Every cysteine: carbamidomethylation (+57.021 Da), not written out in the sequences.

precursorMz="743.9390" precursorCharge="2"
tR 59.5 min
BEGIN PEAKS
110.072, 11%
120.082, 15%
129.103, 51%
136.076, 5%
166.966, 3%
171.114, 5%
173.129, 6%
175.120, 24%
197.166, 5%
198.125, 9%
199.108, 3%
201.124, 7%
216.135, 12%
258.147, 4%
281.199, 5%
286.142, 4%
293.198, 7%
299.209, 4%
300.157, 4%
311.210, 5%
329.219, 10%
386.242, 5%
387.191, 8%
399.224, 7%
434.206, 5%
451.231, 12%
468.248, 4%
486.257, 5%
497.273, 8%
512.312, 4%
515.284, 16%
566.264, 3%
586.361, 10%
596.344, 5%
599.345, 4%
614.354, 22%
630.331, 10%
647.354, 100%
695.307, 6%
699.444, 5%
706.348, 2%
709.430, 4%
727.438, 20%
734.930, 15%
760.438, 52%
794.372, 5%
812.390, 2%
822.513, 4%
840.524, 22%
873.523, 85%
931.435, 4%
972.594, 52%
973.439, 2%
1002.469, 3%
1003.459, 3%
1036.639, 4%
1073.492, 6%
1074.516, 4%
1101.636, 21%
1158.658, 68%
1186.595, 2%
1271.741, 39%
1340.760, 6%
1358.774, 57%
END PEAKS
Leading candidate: KSLGEVLLPVFER
Match confidence: 99%
Next best: none close
Mods: none
Molecular formula: C69H115N17O19
Mass error: +5.3 ppm
Source protein: Pleckstrin homology domain-containing family G member 5 (PLEKHG5, O94827)
Location: 98-110
Order not fixed by the main ion series: P9-V10, F11-E12
Annotation: 120.082: imm. F, 171.114: int(LG), 173.129: int(SL-CO), 175.120: y(1), 198.125: b(2)-H2O, 199.108: b(2)-NH3, 201.124: int(SL), 216.135: b(2), 258.147: int(SLG), 286.142: int(GEV), 300.157: int(LGE), 311.210: b(3)-H2O, 329.219: b(3), 386.242: b(4), 387.191: int(SLGE), 399.224: int(LGEV), 434.206: y(3)-NH3, 451.231: y(3), 497.273: b(5)-H2O, 515.284: b(5), 586.361: a(6), 596.344: b(6)-H2O, 614.354: b(6), 630.331: y(5)-NH3, 647.354: y(5), 699.444: a(7), 709.430: b(7)-H2O, 727.438: b(7), 734.930: precursor-H2O(2+), 760.438: y(6), 822.513: b(8)-H2O, 840.524: b(8), 873.523: y(7), 972.594: y(8), 1036.639: b(10), 1101.636: y(9), 1158.658: y(10), 1271.741: y(11), 1340.760: y(12)-H2O, 1358.774: y(12)

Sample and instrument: The analysed material came from Homo sapiens. Proteolysis was carried out with trypsin. Precursor fragmentation: HCD.